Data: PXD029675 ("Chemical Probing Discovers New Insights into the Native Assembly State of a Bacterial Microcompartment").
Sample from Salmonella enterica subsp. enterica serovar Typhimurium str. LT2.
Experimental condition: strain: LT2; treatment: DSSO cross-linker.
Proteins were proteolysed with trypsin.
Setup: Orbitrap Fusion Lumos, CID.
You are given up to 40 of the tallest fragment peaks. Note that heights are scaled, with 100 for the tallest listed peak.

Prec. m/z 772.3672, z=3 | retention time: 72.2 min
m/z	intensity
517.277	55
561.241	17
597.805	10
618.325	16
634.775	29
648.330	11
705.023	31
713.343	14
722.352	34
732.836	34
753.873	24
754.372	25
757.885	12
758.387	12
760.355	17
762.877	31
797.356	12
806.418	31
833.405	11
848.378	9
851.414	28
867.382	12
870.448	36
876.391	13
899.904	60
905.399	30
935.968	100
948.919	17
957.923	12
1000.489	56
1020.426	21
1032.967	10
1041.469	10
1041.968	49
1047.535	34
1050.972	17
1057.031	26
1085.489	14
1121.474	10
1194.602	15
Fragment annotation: 517.277 y4; 618.325 y5 +T; 848.378 y7 +DD; 905.399 y8 +G; 1020.426 y9 +D; 1121.474 y10 +T; 561.241 y10++; 634.775 y11++ +F; 732.836 y13++ +PV; 797.356 y14++ +E; 876.391 y16++ +GT; 957.923 y17++ +Y; 1050.972 y19++ +SV; 851.414 b8; 1047.535 b10 +PV; 1194.602 b11 +F; 867.382 y16-H2O++; 948.919 y17-H2O++; 1041.968 y19-H2O++; 833.405 b8-H2O
Candidate: TISVYGTEPVFTDGDDTPWSK 0.90
Modified residues: none | Molecular formula: C104H151N23O37 | Precursor error: +6.8 ppm | Cleavages seen: 12 of 20 | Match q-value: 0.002 | Measured neutral mass: 2314.080 Da | Residues the ladder does not order: T1-I2, S3-V4, G6-T7, P9-V10, P18-K21